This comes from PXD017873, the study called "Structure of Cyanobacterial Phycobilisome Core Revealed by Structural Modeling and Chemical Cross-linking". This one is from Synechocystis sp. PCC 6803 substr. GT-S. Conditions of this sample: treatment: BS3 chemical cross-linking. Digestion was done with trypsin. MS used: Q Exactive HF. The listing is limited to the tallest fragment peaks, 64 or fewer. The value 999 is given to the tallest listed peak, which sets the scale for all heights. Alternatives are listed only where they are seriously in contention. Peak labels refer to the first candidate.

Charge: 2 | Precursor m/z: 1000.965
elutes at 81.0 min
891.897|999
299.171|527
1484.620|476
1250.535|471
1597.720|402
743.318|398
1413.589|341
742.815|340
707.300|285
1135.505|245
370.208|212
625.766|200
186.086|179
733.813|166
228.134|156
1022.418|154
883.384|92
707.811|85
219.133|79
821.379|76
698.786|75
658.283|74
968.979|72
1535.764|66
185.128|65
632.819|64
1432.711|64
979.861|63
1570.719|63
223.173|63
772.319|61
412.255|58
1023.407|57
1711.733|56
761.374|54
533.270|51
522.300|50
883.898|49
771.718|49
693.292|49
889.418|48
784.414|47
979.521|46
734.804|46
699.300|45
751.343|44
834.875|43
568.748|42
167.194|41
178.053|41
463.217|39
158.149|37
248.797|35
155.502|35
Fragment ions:
y2 +LS 219.13
y9 979.52
b6 658.28
b7 +N 772.32
b9 +SY 1022.42
b10 +L 1135.51
b11 +D 1250.54
b11++ 625.77
b12 +Y 1413.59
b12++ 707.30
b13 +A 1484.62
b13++ 742.82
b14 +I 1597.72
b15 +N 1711.73
b16++ +A 891.90
b12-NH3++ 698.79
b13-H2O++ 733.81
b16-NH3++ 883.38
internal AI 185.13
internal AN 186.09
internal IN 228.13
internal AIN 299.17
internal AINA 370.21
internal INAL 412.26
internal LDYA 463.22
b13++ 13C 743.32
Proposed peptide: DARDEANSYLDYAINALS
Confidence in the match: 99%
Other candidates: none found
Mods: none
Calculated monoisotopic mass: 1999.9123 Da
Bonds covered: 10 of 17
Source protein: C-phycocyanin alpha subunit (cpcA, Q54715)
Taxon: Synechocystis sp.
Neutral mass: 1999.915 Da
Cleavage: one end was not made by the enzyme
Stretches of unproven order: D1-A6, S8-Y9, L17-S18